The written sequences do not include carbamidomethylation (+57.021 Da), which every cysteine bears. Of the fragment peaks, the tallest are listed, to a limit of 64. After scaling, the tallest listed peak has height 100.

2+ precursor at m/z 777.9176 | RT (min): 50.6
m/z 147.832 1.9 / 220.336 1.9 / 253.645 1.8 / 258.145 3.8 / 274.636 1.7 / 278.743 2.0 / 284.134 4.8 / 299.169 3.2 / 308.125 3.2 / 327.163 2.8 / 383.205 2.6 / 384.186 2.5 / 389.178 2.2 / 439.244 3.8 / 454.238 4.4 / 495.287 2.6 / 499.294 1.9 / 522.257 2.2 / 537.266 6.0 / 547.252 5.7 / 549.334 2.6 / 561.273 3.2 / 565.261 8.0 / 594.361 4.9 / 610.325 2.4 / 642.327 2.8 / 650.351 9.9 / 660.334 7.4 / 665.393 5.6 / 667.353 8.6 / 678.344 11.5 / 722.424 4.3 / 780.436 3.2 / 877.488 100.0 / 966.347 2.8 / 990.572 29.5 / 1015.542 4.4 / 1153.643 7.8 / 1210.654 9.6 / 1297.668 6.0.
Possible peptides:
- GVTSGYLPLGGVAVAGH	99%
Molecular formula: C70H111N19O21; Error: +0.3 ppm; Share of listed intensity explained: 81%; Bonds covered: 11 of 16; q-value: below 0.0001; Peptide ends: one end was not made by the enzyme; Order not fixed by the main ion series: G1-T3, G11-V12, A15-H17
Explained peaks: 284.134 -> y_3, 383.205 -> y_4, 454.238 -> y_5, 610.325 -> y_7, 667.353 -> y_8, 780.436 -> y_9, 877.488 -> y_10, 439.244 -> y_10²⁺, 990.572 -> y_11, 1153.643 -> y_12, 1210.654 -> y_13, 258.145 -> b_3, 565.261 -> b_6, 678.344 -> b_7, 327.163 -> b_4-H2O, 384.186 -> b_5-H2O, 547.252 -> b_6-H2O, 660.334 -> b_7-H2O, 537.266 -> a_6, 650.351 -> a_7, 299.169 -> internal AVAG, 308.125 -> internal SGY

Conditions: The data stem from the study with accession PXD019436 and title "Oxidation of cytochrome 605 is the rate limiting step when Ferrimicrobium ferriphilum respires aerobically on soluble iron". Sample source (organism): Ferrimicrobium acidiphilum DSM 19497. Sample conditions: strain: DSM 19497; material: cells. Digest: trypsin. MS instrument: Orbitrap Fusion | fragmentation: HCD.